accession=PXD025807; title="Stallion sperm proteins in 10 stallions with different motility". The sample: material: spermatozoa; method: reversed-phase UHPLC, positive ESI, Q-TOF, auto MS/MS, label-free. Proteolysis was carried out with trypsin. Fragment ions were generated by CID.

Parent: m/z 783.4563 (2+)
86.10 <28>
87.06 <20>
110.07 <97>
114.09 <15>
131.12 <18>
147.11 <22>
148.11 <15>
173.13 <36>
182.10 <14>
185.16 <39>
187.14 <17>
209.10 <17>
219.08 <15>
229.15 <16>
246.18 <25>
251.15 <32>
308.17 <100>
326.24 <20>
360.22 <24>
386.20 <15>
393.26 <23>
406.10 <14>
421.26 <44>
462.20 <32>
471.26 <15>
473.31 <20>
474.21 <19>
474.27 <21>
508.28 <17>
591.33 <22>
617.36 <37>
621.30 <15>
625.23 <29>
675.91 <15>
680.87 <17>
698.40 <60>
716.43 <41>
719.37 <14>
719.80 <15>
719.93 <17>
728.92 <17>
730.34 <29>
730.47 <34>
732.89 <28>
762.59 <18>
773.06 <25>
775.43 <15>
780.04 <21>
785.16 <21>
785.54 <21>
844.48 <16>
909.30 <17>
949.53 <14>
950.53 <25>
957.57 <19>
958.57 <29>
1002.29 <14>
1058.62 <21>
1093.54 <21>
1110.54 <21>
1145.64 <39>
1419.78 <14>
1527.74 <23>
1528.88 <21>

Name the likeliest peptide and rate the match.
VAHLSTLQVGSLNVK [near certain, 99%]

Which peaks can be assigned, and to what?
147.11 = y1 | 246.18 = y2 | 360.22 = y3 | 473.31 = y4 | 617.36 = y6 | 716.43 = y7 | 844.48 = y8 | 957.57 = y9 | 1058.62 = y10 | 1145.64 = y11 | 698.40 = y13++ | 308.17 = b3 | 421.26 = b4 | 508.28 = b5 | 949.53 = b9 | 1419.78 = b14 | 229.15 = y2-NH3 | 591.33 = b6-H2O | 393.26 = a4 | 209.10 = internal AH | 251.15 = internal HL | 86.10 = Imm-L/I | 110.07 = Imm-H

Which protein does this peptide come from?
Hydroxyacylglutathione hydrolase, mitochondrial (HAGH, A0A3Q2HK14), residues 138 to 152.

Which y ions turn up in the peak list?
y1, y2, y3, y4, y6, y7, y8, y9, y10, y11 and y13.